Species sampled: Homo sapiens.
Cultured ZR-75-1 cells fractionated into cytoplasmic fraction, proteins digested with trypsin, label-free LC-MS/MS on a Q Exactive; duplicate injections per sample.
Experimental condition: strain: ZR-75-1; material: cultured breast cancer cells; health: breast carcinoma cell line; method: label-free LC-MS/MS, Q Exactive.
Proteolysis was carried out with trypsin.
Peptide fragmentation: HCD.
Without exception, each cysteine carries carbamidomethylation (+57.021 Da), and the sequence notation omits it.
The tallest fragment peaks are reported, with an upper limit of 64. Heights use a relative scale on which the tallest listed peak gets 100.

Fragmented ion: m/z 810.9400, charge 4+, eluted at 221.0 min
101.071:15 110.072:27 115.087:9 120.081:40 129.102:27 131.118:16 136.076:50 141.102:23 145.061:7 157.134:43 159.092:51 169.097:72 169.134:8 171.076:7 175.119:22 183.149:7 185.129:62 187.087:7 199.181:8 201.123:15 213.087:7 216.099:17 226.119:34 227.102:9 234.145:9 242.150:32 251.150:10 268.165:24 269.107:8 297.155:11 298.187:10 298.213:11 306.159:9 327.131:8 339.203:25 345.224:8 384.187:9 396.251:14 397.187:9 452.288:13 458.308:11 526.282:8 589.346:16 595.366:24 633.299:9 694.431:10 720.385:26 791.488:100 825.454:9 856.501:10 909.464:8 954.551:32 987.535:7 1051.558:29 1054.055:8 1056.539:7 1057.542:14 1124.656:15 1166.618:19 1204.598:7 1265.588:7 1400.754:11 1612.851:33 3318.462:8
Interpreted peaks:
y1 +R	175.119
y3 +AV	345.224
y4 +L	458.308
y5 +H	595.366
y5 2+	298.187
y6 +V	694.431
y7 +P	791.488
y7 2+	396.251
y8 +Y	954.551
y10 +GL	1124.656
y12 +FE	1400.754
y14 +PD	1612.851
y18 2+	1054.055
y20 2+ +PQ	1166.618
b2 +AL	185.129
b3 +L	298.213
y6-NH3 2+	339.203
a2	157.134
internal AP-CO	141.102
internal SG	145.061
internal AP	169.097
internal PD	213.087
internal QS	216.099
internal PQ	226.119
internal LQ	242.150
internal LH	251.150
internal PAV	268.165
internal HM	269.107
internal GAPA	297.155
internal PQLL	452.288
internal PQLLH	589.346
internal PQLLHM	720.385
imm(Q)	101.071
imm(H)	110.072
imm(F)	120.081
imm(Y)	136.076
Peptide: ALLQSGAPAVPQLLHMPDFEGLYPVHLAVR at M+1
Chance of being right: 0.85
Modified residues: none
Molecular formula: C150H235N39O39S
Calculated mass: 3238.7325 Da
Matched intensity: 73%
Bonds covered: 14 of 29
Protein: Nuclear factor NF-kappa-B p100 subunit (NFKB2, Q00653)
Residues: 580-609
Observed mass: 3239.731 Da (M+1 peak)